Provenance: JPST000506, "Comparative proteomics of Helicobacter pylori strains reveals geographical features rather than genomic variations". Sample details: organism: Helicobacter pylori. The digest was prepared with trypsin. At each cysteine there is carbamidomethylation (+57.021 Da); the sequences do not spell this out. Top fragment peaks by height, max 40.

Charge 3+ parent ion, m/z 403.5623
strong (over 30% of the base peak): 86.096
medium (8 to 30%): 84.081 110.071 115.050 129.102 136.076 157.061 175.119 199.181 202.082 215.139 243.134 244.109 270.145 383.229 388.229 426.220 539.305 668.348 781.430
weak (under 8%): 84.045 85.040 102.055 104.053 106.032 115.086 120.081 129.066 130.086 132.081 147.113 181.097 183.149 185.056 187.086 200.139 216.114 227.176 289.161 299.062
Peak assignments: [(175.119, "y1"), (289.161, "y2"), (426.220, "y3"), (539.305, "y4"), (668.348, "y5"), (781.430, "y6"), (202.082, "b2"), (185.056, "b2-NH3"), (199.181, "internal-LI-CO"), (215.139, "internal-LE-CO"), (227.176, "internal-LI"), (243.134, "internal-LE"), (84.045, "immonium E-H2O"), (86.096, "immonium L/I"), (102.055, "immonium E"), (110.071, "immonium H")]
Interpretation: SNLILEIHNR [almost certain, 99%]
Modifications: none | Elemental formula: C52H89N17O16 | Calculated monoisotopic mass: 1207.6673 Da | Matched intensity: 60% | Observed mass: 1207.665 Da | Stretches of unproven order: S1-N2